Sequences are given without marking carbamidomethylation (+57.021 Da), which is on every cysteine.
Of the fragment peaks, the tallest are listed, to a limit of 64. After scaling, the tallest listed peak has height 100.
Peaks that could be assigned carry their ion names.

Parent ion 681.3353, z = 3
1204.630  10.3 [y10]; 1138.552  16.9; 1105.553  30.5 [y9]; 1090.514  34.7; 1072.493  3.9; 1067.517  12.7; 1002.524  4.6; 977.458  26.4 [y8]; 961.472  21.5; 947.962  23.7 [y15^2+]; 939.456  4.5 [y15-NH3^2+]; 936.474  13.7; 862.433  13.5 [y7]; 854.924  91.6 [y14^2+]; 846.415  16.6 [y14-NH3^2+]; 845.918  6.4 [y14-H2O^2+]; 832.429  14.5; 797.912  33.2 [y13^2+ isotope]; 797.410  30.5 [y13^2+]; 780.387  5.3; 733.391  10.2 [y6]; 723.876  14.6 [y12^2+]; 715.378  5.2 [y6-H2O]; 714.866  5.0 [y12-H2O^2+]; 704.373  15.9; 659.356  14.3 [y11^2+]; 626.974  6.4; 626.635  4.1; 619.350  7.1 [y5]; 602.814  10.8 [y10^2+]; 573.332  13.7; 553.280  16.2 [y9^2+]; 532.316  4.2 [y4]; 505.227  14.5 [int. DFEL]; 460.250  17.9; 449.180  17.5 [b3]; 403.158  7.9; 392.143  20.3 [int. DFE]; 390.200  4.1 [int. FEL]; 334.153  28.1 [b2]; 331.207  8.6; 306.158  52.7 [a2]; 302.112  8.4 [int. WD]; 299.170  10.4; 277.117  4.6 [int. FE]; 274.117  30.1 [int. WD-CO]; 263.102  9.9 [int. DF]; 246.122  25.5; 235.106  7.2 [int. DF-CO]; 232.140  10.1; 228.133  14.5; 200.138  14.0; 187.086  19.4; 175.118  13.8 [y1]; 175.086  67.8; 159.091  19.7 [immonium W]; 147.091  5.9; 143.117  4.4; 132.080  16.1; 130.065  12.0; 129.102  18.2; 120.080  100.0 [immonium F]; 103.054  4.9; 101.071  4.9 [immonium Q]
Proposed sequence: FWDFELVKDENSTQKR (prob. 0.99)
Modified residues: none
Chemical formula: C92H136N24O29
Precursor error: -3.1 ppm
Source protein: WD repeat-containing protein 3 (WDR3, Q9UNX4)
Species: Homo sapiens
Precursor neutral mass: 2040.984 Da

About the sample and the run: The sample material stems from Homo sapiens. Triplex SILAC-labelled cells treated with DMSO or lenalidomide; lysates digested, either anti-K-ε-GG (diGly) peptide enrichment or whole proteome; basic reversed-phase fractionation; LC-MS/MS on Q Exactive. Sample conditions: extract: whole proteome; method: triplex SILAC (light/medium/heavy), basic reversed-phase fractionation, Q Exactive; silac mix: light lenalidomide 1 uM, medium lenalidomide 10 uM, heavy DMSO; fraction: 19. The protease used was trypsin. Peptides were fragmented with HCD.